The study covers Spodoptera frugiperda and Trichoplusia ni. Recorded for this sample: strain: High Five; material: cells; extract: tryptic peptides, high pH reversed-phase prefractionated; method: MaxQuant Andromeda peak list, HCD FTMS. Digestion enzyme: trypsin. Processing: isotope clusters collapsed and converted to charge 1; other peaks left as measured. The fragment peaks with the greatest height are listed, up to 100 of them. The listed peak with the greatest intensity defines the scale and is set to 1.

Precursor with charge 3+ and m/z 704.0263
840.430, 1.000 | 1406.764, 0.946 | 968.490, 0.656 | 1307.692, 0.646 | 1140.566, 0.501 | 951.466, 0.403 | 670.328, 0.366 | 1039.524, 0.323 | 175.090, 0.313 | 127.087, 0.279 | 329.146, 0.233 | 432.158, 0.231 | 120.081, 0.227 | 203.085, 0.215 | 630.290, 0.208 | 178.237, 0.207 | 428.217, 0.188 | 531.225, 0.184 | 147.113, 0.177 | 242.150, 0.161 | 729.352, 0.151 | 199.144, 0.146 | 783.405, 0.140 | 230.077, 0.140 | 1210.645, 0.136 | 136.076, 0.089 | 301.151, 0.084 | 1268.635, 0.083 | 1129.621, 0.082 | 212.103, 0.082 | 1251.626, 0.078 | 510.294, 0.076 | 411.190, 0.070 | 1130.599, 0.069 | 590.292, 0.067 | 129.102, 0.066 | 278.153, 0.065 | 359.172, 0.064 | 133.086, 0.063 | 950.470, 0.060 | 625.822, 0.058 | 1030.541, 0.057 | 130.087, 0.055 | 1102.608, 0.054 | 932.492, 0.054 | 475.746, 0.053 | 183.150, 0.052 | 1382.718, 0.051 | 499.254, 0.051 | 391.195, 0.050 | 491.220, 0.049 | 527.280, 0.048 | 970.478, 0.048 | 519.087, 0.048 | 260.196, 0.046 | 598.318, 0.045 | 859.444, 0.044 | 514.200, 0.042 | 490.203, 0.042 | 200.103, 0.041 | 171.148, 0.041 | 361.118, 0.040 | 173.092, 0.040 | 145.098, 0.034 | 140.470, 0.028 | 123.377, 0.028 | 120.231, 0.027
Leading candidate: AMNDVVVLQTAQGLC(+57.02)SYLK
Probability: 90%
Competing matches: AMNDVVVLQTAQGLC(+57.02)SYIK (prob. 5%)
The sequence fits with Ile and with Leu.
Monoisotopic mass: 2109.0598 Da
Precursor mass error: -1.3 ppm
Explained intensity: 64%
Neutral mass: 2109.057 Da
Peak assignments for the first candidate: y7 at 840.430 | y8 at 968.490 | y10 at 1140.566 | y8-NH3 at 951.466 | y5 at 670.328 | y9 at 1039.524 | a2 at 175.090 | int NDV at 329.146 | b4 at 432.158 | b2 at 203.085 | b6 at 630.290 | int NDVV at 428.217 | b5 at 531.225 | y1 at 147.113 | int LQ at 242.150 | b7 at 729.352 | int VV at 199.144 | y6 at 783.405 | int ND at 230.077 | imm. Y at 136.076 | int QTA at 301.151 | y11 at 1268.635 | y11-NH3 at 1251.626 | y4 at 510.294 | y1-H2O at 129.102 | y8-H2O at 950.470 | y11-H2O^2 at 625.822 | y1-NH3 at 130.087 | y8-H2O^2 at 475.746 | y2 at 260.196 | b5-NH3 at 514.200 | int AQ at 200.103 | int VV-CO at 171.148 | int MND at 361.118 | int TA at 173.092 | int TA-CO at 145.098